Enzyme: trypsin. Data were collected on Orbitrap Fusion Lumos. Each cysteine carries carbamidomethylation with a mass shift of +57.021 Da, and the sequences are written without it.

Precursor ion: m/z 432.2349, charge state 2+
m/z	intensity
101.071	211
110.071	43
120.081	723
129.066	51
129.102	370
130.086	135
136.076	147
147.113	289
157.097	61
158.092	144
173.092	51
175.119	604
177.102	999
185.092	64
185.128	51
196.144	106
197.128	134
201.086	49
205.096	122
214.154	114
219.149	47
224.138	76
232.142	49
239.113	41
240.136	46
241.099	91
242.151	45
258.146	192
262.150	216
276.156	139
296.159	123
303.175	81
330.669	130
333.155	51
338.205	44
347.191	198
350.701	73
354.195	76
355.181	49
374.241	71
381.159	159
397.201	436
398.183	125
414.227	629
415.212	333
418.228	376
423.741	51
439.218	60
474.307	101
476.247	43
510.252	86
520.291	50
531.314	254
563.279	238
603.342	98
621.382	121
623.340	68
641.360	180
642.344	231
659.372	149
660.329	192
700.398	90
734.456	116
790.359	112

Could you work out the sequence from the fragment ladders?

The precursor is at m/z 432.2349, its charge is 2+, and its neutral mass is 862.455 Da.

From the C-terminus, the y series, with water plus one proton (19.018) as its origin:
y1 147.113: +128.095 = K
y2 276.156: +129.043 = E
y3 347.191: +71.035 = A
y4 418.228: +71.037 = A
y5 531.314: +113.086 = L/I
y6 659.372: +128.058 = Q
From the last y ion up to MH+: 204.09 = possibly F + G (order not shown)

For the b series, read from the N-terminus and start from a proton (1.007):
b2 205.096: +204.089 = possibly F + G (order not shown)
b3 333.155: +128.059 = Q

Result: [204.089 Da]QLAAEK, incomplete where a mass is shown. Read L as L or I.

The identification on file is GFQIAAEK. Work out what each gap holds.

204.089: GF, 204.090 by calculation
The peptide's calculated mass is 862.455 Da.

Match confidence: 99%
Fragment annotation:
immonium Q	101.071
immonium F	120.081
y1-H2O	129.102
y1-NH3	130.086
y1	147.113
a2	177.102
b2	205.096
y2-H2O	258.146
y2	276.156
b3	333.155
y3	347.191
y4	418.228
y5	531.314
y6-H2O	641.360
y6-NH3	642.344
y6	659.372